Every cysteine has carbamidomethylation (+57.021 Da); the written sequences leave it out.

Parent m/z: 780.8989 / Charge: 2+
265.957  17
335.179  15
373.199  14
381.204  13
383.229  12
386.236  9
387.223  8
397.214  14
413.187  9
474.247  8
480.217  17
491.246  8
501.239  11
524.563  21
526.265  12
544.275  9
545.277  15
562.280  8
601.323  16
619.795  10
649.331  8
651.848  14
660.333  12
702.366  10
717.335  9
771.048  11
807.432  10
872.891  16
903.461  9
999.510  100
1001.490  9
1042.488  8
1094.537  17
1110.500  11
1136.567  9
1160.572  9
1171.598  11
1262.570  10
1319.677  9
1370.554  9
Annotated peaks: y6 at 702.37; y9 at 999.51; y11 at 1171.60; b4 at 491.25; b5 at 562.28; b5-H2O at 544.28
Sequences that fit:
1. EIFTAPEALVDAER (0.90)
Precursor error: +0.1 ppm
Backbone bonds with an ion: 4 of 13
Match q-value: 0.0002
From protein: Uncharacterized protein (BruAb1_1798, Q57B70)
Taxon: Brucella abortus
Neutral mass: 1559.783 Da

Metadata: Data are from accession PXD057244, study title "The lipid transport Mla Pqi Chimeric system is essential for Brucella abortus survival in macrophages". The sample under study is from Brucella abortus. The protease here was trypsin. Run on timsTOF Pro.